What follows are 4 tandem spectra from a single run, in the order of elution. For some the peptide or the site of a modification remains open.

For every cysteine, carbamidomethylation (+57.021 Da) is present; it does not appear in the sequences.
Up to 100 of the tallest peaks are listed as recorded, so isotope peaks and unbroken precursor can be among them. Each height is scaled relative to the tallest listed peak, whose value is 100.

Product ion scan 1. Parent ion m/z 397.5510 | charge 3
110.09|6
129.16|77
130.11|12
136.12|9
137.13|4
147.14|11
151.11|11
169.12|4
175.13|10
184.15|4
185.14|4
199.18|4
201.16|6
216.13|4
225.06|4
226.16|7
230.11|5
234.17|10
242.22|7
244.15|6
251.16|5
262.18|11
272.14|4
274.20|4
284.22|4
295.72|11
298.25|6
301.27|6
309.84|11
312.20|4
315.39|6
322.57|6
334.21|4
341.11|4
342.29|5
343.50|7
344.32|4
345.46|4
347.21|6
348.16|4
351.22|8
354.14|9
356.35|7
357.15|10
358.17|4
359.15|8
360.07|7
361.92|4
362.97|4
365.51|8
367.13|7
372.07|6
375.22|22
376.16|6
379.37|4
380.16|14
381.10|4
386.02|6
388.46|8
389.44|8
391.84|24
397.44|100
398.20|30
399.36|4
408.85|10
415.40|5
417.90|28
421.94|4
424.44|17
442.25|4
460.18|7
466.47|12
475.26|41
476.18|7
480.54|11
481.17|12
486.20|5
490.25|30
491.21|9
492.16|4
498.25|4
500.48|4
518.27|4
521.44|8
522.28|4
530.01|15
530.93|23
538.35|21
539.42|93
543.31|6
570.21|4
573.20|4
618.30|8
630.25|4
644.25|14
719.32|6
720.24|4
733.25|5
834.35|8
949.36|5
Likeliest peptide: IKDTN(deam)KDISR
Reliability: very high
Peak annotations: {"175.13": "y1", "262.18": "y2", "375.22": "y3", "490.25": "y4", "618.30": "y5", "309.84": "y5^2", "733.25": "y6", "367.13": "y6^2", "834.35": "y7", "417.90": "y7^2", "949.36": "y8", "475.26": "y8^2", "539.42": "y9^2", "242.22": "b2", "357.15": "b3", "573.20": "b5", "351.22": "b6^2", "244.15": "y2-H2O", "408.85": "b7^2 or y7-H2O^2", "391.84": "p-H2O^3", "376.16": "y3+i", "491.21": "y4+i"}

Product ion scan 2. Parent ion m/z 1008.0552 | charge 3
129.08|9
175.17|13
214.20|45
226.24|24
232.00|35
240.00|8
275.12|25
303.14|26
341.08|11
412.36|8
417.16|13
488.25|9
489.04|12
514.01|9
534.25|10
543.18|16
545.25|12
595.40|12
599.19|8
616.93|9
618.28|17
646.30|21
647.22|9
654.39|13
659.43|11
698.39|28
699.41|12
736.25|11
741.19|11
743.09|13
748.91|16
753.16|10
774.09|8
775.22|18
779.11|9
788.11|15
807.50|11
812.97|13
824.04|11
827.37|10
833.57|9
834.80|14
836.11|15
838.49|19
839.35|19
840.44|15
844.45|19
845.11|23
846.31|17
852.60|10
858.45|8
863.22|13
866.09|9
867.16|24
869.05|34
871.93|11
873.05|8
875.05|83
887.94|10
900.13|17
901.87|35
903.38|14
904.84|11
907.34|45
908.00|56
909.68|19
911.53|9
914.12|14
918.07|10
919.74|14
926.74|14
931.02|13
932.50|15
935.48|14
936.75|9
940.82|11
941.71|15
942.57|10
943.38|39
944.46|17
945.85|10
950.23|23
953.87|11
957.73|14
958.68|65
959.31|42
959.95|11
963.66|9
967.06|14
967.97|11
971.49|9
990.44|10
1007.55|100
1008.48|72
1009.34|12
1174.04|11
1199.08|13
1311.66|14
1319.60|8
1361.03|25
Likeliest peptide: SSGAPQDSDSSATCS(ph)ADEVDEAEGGDKNR
Reliability: moderate
Competing matches: SSGAPQDSDSSAT(ph)CSADEVDEAEGGDKNR - very low
Same sequence; the site is what is uncertain.
Peak annotations for the first candidate: {"417.16": "y3", "646.30": "y6", "775.22": "y7", "595.40": "y11^2", "753.16": "y14^2", "875.05": "y24^3", "232.00": "b3", "303.14": "b4", "932.50": "b10", "175.17": "y1 or b2", "827.37": "b9-H2O or y15-H2O^2", "907.34": "y25^3 or y16-H2O^2", "918.07": "b19-H3PO4^2 or y17-H3PO4^2", "967.06": "y17^2 or b19^2", "647.22": "y6+i"}

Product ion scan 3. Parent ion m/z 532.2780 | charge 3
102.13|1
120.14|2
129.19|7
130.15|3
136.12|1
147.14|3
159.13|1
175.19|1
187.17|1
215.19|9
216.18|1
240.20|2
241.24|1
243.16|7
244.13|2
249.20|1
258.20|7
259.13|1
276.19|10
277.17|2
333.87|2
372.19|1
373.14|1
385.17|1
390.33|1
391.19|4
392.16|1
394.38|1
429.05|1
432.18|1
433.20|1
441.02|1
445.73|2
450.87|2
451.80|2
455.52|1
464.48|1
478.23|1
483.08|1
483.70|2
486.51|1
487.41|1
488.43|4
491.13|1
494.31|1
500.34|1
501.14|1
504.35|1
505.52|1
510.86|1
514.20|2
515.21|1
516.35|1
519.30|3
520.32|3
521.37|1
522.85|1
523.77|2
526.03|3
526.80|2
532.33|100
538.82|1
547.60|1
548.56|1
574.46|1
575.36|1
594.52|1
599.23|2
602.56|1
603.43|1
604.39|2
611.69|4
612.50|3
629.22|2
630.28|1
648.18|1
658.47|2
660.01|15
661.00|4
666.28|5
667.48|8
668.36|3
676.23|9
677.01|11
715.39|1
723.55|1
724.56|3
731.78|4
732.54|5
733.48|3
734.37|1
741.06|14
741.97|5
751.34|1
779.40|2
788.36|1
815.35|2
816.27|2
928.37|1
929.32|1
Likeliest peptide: LEEKEWLFKDEK isolated at M+1
Reliability: very high
Peak annotations: {"147.14": "y1", "276.19": "y2", "391.19": "y3", "519.30": "y4", "666.28": "y5", "333.87": "y5^2", "779.40": "y6", "390.33": "y6^2", "676.23": "y10^2", "741.06": "y11^2", "243.16": "b2", "372.19": "b3", "500.34": "b4", "815.35": "b6", "660.01": "b10^2", "724.56": "b11^2", "129.19": "y1-H2O", "258.20": "y2-H2O", "215.19": "a2", "526.03": "p-H2O^3", "120.14": "imm. F", "159.13": "imm. W", "392.16": "y3+i"}

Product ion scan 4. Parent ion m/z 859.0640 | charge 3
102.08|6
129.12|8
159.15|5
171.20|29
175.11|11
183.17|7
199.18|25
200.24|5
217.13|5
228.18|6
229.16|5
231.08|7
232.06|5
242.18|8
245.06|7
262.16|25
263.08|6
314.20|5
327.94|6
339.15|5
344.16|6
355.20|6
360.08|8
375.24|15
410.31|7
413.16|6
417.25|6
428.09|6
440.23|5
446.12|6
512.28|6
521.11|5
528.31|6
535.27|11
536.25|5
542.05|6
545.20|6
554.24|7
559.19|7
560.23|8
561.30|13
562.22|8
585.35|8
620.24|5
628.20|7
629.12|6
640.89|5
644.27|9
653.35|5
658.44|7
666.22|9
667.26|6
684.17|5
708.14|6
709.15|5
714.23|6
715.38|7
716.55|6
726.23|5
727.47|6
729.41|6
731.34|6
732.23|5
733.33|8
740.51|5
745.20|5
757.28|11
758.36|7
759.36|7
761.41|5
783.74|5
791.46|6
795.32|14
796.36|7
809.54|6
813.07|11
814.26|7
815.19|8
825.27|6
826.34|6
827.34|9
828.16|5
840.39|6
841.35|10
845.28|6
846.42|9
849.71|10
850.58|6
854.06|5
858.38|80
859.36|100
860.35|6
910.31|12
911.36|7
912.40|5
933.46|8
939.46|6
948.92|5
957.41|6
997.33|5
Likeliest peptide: VVEGMQLSLTEESSSSDSM(ox)WLSR isolated at M+1
Reliability: very high
Peak annotations: {"175.11": "y1", "262.16": "y2", "375.24": "y3", "561.30": "y4", "795.32": "y6", "910.31": "y7", "997.33": "y8", "809.54": "y14^2", "199.18": "b2", "644.27": "b6", "757.28": "b7", "827.34": "b8-NH3", "939.46": "b9-H2O", "171.20": "a2", "729.41": "a7", "159.15": "imm. W", "796.36": "y6+i", "828.16": "b8-NH3+i", "911.36": "y7+i"}

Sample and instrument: The proteins had been digested by trypsin. For these spectra the fragmentation method was HCD. Fragment m/z values are accurate only to about 0.5.